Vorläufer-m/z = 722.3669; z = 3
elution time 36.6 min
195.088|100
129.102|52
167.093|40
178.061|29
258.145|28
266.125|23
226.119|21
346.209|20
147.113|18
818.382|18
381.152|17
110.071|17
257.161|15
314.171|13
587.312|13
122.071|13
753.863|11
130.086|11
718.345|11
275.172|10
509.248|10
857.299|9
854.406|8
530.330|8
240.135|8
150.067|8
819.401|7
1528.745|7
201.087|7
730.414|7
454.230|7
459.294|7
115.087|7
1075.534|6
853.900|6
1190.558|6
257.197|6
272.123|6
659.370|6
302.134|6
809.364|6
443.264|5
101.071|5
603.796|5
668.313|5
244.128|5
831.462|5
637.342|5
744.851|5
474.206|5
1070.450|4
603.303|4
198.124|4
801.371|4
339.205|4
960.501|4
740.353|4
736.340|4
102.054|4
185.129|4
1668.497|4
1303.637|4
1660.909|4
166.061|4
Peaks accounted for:
147.113 y1 +K
275.172 y2 +Q
346.209 y3 +A
459.294 y4 +L
530.330 y5 +A
659.370 y6 +E
730.414 y7 +A
831.462 y8 +T
960.501 y9 +E
1075.534 y10 +D
1190.558 y11 +D
1303.637 y12 +L
1528.745 y14 +PQ
195.088 b2 +GH
266.125 b3 +A
381.152 b4 +D
509.248 b5 +K
637.342 b6 +K
603.303 b11^2
718.345 b13^2 +ET
753.863 b14^2 +A
818.382 b15^2 +E
853.900 b16^2 +A
129.102 y1-H2O
130.086 y1-NH3
257.161 y2-H2O
258.145 y2-NH3
744.851 b14-H2O^2
167.093 a2
185.129 internal AL
198.124 internal PQ-CO
201.087 internal AE
226.119 internal PQ
244.128 internal DK
257.197 internal KK
272.123 internal AEA
302.134 internal ETA
314.171 internal EAL
339.205 internal PQL
443.264 internal ADKK
454.230 internal PQLD
101.071 imm Q
102.054 imm E
110.071 imm H
854.406 b16^2+i
Assignment: GHADKKPQLDDETAEALAQK (99%)
Modified residues: none | Molecular formula: C91H149N27O34 | Share of listed intensity explained: 81% | Backbone bonds with an ion: 17 of 19 | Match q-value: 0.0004 | Protein: Large ribosomal subunit protein eL32 (FQA18_18285, A0A558FWI8) | Protein positions: 96-115

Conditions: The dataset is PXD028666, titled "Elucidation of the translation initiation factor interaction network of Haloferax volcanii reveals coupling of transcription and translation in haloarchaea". Species sampled: Haloferax volcanii. The sample: material: cytoplasmic extract, nickel affinity eluate; extract: His6-tag co-affinity isolation, tryptic digest. Digest: trypsin. Acquired on LTQ Orbitrap Velos with HCD.